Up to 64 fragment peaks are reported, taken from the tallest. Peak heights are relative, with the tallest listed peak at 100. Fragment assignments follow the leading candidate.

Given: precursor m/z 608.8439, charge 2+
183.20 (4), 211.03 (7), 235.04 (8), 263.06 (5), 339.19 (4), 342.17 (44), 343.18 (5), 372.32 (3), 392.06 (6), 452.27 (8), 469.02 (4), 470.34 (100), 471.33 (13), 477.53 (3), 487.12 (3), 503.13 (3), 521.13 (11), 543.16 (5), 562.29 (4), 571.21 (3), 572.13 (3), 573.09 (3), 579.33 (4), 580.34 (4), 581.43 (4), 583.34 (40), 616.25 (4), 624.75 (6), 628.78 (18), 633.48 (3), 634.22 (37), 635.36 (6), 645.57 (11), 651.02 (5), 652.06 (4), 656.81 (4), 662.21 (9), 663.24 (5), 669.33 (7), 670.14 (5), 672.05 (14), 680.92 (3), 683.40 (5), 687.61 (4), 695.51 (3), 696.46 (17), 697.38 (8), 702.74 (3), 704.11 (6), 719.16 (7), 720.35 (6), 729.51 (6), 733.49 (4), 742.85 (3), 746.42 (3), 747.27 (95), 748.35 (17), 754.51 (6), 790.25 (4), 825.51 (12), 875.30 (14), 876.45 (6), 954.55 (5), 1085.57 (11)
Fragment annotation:
m/z 342.17: y3 +PLL
m/z 470.34: y4 +K
m/z 583.34: y5 +I
m/z 696.46: y6 +L
m/z 825.51: y7 +E
m/z 954.55: y8 +E
m/z 263.06: b2 +DF
m/z 392.06: b3 +E
m/z 521.13: b4 +E
m/z 634.22: b5 +L
m/z 747.27: b6 +I
m/z 875.30: b7 +K
m/z 1085.57: b9 +PL
m/z 452.27: y4-H2O
m/z 503.13: b4-H2O
m/z 616.25: b5-H2O
m/z 235.04: a2
m/z 471.33: y4 isotope
m/z 635.36: b5 isotope
m/z 697.38: y6 isotope
m/z 748.35: b6 isotope
m/z 876.45: b7 isotope
Potential peptides:
1. DFEELIKPLL (confidence 0.99)
Error: -1.5 ppm
Bonds covered: 7 of 9
Protein: Heat shock protein homolog pss1 (pss1, O59838)
Residues: 307-316

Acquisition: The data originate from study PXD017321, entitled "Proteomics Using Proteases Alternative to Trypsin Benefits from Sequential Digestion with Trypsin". Source organism: Schizosaccharomyces pombe OY26. Sample conditions: strain: oy26; material: whole cell lysate; extract: in-gel digest with AspN. The enzyme used for digestion was Asp-N. Mass spectrometer LTQ Orbitrap Elite, fragmentation CID. Fragments were measured at unit resolution, so match them within 0.5 m/z.